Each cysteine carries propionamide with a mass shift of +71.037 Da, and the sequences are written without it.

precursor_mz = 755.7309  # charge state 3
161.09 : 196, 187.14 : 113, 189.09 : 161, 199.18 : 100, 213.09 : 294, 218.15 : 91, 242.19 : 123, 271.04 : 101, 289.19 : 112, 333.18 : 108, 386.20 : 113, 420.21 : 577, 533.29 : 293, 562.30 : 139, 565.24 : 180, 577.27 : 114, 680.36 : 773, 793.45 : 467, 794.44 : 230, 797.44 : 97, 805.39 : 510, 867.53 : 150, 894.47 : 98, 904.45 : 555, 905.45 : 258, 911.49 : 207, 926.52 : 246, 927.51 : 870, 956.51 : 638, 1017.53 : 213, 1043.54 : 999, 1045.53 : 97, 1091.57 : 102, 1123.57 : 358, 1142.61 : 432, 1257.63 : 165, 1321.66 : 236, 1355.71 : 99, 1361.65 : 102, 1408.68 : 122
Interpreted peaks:
ion	m/z
y3 +ADK	333.18
y4 +S	420.21
y5 +L	533.29
y6 +F	680.36
y7 +L	793.45
y8 +Y	956.51
y9 +S	1043.54
y10 +V	1142.61
y11 +D	1257.63
b2 +LK	242.19
b8	911.49
b10 +PD	1123.57
b10²⁺	562.30
b8-NH3	894.47
internal PD	213.09
Call: LKELQANNPDVSYLFLSADK, 99%
Mods: none
Elemental formula: C102H161N25O33
Bonds covered: 11 of 19
Neutral mass: 2264.171 Da

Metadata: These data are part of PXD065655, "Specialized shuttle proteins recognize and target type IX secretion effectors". Sample organism: Flavobacterium johnsoniae. The sample: strain: CJ1827 (streptomycin-resistant derivative of ATCC 17061); material: cell lysate; medium: Casitone Yeast Extract (CYE); extract: anti-GFP co-immunoprecipitation after DSSO cross-linking. Enzyme used for proteolysis: trypsin. Spectrometer: Q Exactive Plus. Peaks come from MaxQuant's processed lists, in which most multiply charged fragments are given as 1+.